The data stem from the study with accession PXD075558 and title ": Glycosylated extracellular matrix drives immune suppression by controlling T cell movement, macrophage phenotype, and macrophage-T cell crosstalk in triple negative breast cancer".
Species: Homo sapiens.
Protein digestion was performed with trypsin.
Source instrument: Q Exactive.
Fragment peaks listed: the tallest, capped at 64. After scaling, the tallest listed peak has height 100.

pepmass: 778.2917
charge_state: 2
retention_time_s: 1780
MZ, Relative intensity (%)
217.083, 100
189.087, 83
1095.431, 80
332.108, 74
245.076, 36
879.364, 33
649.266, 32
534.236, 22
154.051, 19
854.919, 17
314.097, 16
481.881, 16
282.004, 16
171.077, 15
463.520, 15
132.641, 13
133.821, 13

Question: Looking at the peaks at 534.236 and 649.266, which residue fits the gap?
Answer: Subtraction gives 115.030, which matches the residue mass of aspartate (D) (115.027).

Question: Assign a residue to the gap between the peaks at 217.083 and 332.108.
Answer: The two peaks differ by 115.025; this matches aspartate (D), residue mass 115.027.

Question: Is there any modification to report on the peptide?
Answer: No, there is none to report.

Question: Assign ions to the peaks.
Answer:
* 534.236 = y4
* 649.266 = y5 +D
* 879.364 = y7 +TE
* 1095.431 = y9 +SE
* 217.083 = b2 +SE
* 332.108 = b3 +D
* 314.097 = b3-H2O
* 189.087 = a2
* 245.076 = internal ED

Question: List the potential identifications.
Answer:
#1 SEDESETEDEEEK: near certain

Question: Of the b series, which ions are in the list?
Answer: b2 and b3.

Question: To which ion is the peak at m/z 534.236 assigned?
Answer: At m/z 534.236: y4, corresponding to the last 4 residues (EEEK), charge 1+.

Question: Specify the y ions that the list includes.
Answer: y4, y5, y7 and y9.

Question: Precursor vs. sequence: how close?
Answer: Theoretical m/z = 778.2919, thus error = -0.3 ppm.